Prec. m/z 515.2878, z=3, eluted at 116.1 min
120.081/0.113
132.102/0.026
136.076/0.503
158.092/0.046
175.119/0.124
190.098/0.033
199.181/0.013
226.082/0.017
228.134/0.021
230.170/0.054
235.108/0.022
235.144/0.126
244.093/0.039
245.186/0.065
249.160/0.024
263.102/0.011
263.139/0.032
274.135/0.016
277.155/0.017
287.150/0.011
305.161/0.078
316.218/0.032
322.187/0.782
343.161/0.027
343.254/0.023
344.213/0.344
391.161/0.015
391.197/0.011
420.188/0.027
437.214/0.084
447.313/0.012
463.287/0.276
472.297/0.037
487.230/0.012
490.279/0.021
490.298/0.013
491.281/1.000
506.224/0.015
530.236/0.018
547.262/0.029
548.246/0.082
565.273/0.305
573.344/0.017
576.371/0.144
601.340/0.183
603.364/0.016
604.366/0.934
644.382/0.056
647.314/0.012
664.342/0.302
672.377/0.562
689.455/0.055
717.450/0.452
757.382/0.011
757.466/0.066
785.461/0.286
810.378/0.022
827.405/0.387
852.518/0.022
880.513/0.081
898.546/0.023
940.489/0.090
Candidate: [TMT6plex]-NFLIYVQDFR
Certainty: 0.99
Error: +1.2 ppm
Cleavages seen: 9 of 9
Protein: Rab GDP dissociation inhibitor (Gdi, Q24349)
Order taken from the database: none
Labelled peaks: {"imm F": 120.081, "imm Y": 136.076, "y1-NH3": 158.092, "y1": 175.119, "int. VQ": 228.134, "cleaved tag": 230.170, "int. DF-CO": 235.108, "int. YV-CO": 235.144, "int. QD": 244.093, "int. IY-CO": 249.160, "int. DF": 263.102, "int. YV": 263.139, "y4-H2O(2+)": 274.135, "int. IY": 277.155, "y2-NH3": 305.161, "a1": 316.218, "y2": 322.187, "int. VQD": 343.161, "b1": 344.213, "int. QDF": 391.161, "int. YVQ": 391.197, "y3-NH3": 420.188, "y3": 437.214, "a2": 463.287, "b2": 491.281, "int. YVQD": 506.224, "y4-H2O": 547.262, "y4-NH3": 548.246, "y4": 565.273, "a3": 576.371, "b3": 604.366, "y5-NH3": 647.314, "y5": 664.342, "a4": 689.455, "b4": 717.450, "y6-NH3": 810.378, "y6": 827.405, "a5": 852.518, "b5": 880.513, "y7": 940.489}

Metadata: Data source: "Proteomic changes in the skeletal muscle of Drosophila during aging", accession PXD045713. Sample origin: Drosophila melanogaster. Sample conditions: run type: fraction series; strain: w1118; material: thorax (skeletal muscle), male; mixed conditions: age 1 week and 8 weeks; fraction: 14. Proteins were digested with trypsin. Peptides were fragmented with HCD and the spectra were recorded on Orbitrap Fusion.